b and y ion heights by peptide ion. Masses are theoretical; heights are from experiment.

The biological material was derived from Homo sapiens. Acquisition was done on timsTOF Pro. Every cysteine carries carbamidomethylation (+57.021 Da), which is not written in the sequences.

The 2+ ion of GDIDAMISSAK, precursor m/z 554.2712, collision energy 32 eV
286.140	999	b3
392.214	711	y4
472.204	160	b5
505.298	655	y5
636.339	727	y6
707.376	344	y7
822.403	695	y8
935.487	192	y9

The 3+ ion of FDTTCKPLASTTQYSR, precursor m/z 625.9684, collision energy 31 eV
262.151	434	y2
425.214	614	y3
465.198	326	b4
553.273	690	y4
625.229	320	b5
654.321	386	y5
706.354	765	y12^2+
753.324	505	b6
755.368	619	y6
756.877	402	y13^2+
807.401	999	y14^2+
842.400	559	y7
851.393	554	b15^2+
864.915	391	y15^2+
913.437	505	y8
1034.498	201	b9
1121.530	223	b10
1123.574	461	y10

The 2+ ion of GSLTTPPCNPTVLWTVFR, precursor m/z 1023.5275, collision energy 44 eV
359.193	454	b4
460.240	999	b5
522.303	478	y4
708.383	708	y5
928.419	67	b9
1118.636	569	y9
1232.679	436	y10
1586.815	291	y13

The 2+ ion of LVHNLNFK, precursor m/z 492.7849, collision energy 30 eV
294.181	285	y2
350.219	430	b3
408.224	924	y3
464.262	156	b4
521.308	462	y4
577.346	242	b5
635.351	999	y5
691.389	220	b6
772.410	784	y6
838.457	575	b7
871.478	500	y7

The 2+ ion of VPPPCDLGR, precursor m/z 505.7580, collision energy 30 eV
294.181	834	b3
345.224	999	y3
551.265	699	b5
620.282	826	y5
717.335	443	y6
814.388	646	y7
911.440	285	y8

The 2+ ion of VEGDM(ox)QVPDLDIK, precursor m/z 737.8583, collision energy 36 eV
229.118	853	b2
260.197	893	y2
286.140	426	b3
548.202	340	b5
676.261	433	b6
700.388	999	y6
775.329	406	b7
799.456	400	y7
872.382	426	b8
927.515	173	y8
987.409	306	b9
1074.550	466	y9
1100.493	393	b10
1189.577	539	y10
1215.520	586	b11
1246.598	127	y11
1375.641	173	y12

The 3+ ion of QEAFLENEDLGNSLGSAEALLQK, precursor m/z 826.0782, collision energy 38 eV
388.255	104	y3
476.214	317	b4
501.340	351	y4
515.301	495	y10^2+
572.377	485	y5
701.419	613	y6
718.341	435	b6
772.456	99	y7
859.488	396	y8
916.510	999	y9
961.426	302	b8
1029.594	99	y10
1074.545	302	y20^2+
1076.453	277	b9
1116.626	257	y11
1189.537	435	b10
1246.559	247	b11
1447.634	287	b13

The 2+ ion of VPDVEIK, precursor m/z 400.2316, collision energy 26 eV
260.197	564	y2
312.155	900	b3
389.239	823	y3
488.308	450	y4
603.335	907	y5
700.388	999	y6